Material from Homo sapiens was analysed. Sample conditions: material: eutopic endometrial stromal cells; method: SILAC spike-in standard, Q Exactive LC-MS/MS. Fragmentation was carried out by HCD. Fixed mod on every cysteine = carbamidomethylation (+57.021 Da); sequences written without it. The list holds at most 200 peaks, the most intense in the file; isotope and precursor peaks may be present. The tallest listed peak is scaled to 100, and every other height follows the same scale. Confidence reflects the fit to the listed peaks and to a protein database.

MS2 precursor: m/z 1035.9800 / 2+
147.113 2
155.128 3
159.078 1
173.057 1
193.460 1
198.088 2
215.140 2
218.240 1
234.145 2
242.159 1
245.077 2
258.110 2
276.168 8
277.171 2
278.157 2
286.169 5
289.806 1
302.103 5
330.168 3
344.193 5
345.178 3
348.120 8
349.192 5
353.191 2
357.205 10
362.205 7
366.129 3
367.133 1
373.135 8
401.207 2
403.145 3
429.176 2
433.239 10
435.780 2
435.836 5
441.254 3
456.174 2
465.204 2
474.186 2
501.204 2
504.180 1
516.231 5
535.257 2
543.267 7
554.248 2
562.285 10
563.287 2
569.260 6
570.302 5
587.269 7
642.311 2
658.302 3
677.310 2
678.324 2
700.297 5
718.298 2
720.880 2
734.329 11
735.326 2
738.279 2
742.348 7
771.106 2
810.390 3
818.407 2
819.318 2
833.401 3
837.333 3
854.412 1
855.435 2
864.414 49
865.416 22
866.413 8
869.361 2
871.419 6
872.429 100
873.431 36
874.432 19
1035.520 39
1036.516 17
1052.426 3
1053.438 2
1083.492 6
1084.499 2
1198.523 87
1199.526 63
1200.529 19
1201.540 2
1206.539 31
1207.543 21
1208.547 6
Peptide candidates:
* [Acetyl]-VMVGMGQKDSYVGDEAQSK: 95%
Chemical formula: C86H139N23O32S2 | Calculated monoisotopic mass: 2069.9398 Da | Error: +2.7 ppm
Peak assignments: {"1198.523": "y11", "1199.526": "y11 M+1", "1200.529": "y11 M+2", "734.329": "y7", "433.239": "y4", "562.285": "y5", "373.135": "internal-GDEA", "348.120": "internal-DSY-18", "362.205": "y3", "1083.492": "y10", "344.193": "y3-18", "366.129": "internal-DSY", "345.178": "y3-17", "833.401": "y8", "563.287": "y5 M+1", "855.435": "b8-18", "735.326": "y7 M+1", "147.113": "y1", "234.145": "y2", "677.310": "y6", "1201.540": "y11 M+3", "1084.499": "y10 M+1", "367.133": "internal-DSY M+1"}